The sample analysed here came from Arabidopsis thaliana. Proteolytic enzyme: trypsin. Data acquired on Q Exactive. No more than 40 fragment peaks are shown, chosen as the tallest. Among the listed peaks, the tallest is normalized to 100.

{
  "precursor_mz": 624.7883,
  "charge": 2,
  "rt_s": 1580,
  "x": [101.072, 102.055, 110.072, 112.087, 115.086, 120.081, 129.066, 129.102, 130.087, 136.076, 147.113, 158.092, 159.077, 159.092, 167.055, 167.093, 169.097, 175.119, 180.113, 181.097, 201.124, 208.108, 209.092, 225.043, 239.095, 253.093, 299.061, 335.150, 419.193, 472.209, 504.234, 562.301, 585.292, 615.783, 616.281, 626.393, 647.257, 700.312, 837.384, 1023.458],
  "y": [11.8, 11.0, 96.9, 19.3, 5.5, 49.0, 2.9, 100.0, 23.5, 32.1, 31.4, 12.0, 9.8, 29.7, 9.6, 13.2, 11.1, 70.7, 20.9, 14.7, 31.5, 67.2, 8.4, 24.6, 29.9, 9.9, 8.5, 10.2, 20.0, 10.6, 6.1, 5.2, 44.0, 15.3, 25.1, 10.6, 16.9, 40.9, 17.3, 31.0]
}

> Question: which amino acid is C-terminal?
Arginine, R.

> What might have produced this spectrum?
* QPWHDLHC(cam)R (confidence 0.99)

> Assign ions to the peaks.
mz,ion
110.072,imm H
175.119,y1
208.108,b2-18
585.292,y4
1023.458,y7
159.092,imm W
616.281,parent-17^2
419.193,y6^2
112.087,imm R-17
837.384,y6
647.257,b5-17
615.783,parent-18^2
158.092,y1-17
101.072,a1
472.209,y3
335.150,y2
253.093,int(HD)
209.092,b2-17

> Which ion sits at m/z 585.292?
m/z 585.292 is identified as y4, representing the last 4 residues (LHCR), charge 1+.

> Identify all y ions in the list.
y1, y2, y3, y4, y6 and y7.

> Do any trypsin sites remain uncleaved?
Zero missed sites.

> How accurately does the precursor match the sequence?
The theoretical value, m/z 624.7882, yields a relative error of +0.2 ppm.